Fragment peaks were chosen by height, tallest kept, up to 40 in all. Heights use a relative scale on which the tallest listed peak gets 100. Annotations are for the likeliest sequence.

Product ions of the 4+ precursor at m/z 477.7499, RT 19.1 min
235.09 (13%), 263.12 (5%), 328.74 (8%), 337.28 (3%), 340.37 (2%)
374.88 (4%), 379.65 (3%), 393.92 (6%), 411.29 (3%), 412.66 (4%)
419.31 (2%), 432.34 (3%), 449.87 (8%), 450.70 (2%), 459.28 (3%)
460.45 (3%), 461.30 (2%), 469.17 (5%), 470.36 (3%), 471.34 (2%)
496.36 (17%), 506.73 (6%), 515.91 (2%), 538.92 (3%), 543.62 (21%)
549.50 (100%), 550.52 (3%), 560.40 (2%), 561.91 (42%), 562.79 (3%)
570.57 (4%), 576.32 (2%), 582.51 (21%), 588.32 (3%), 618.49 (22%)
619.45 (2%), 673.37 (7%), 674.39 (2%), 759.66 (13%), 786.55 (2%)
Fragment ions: 419.31 [y3] | 496.36 [y8 2+] | 561.91 [y9 2+] | 618.49 [y10 2+] | 759.66 [y13 2+] | 549.50 [y14 3+] | 582.51 [y15 3+] | 263.12 [b2] | 673.37 [b6] | 786.55 [b7] | 459.28 [b8 2+] | 235.09 [a2] | 543.62 [y14-H2O 3+ or y14-NH3 3+] | 674.39 [b6 isotope]
Call: YVKPGQIMAKDEEMIR
Conf.: 99%
PTMs: none
Molecular formula: C83H138N22O25S2
Theoretical neutral mass: 1906.9645 Da
Explained intensity: 75%
Source protein: Pyruvate dehydrogenase E1 component subunit alpha (pdhA, Q4AAL8)
Protein's organism: Mesomycoplasma hyopneumoniae
Precursor neutral mass: 1906.970 Da
Order taken from the database: P4-Q6, A9-E13, M14-R16

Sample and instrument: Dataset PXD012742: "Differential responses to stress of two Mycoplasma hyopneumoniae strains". Organisms in this study: Mesomycoplasma hyopneumoniae J and Mesomycoplasma hyopneumoniae 7448. Protein extracts TCA-acetone precipitated, urea solubilised, reduced, alkylated, trypsin digested, HLB desalted; nanoLC on PepMap C18 with Orbitrap Elite data-dependent top-15 MS/MS, two technical replicates per biological replicate. Conditions of this sample: strain: 7448; treatment: control (no stress). Enzymatic digestion was performed using trypsin. Acquisition: CID on LTQ Orbitrap Elite. Expect fragment mass errors of up to 0.5 m/z.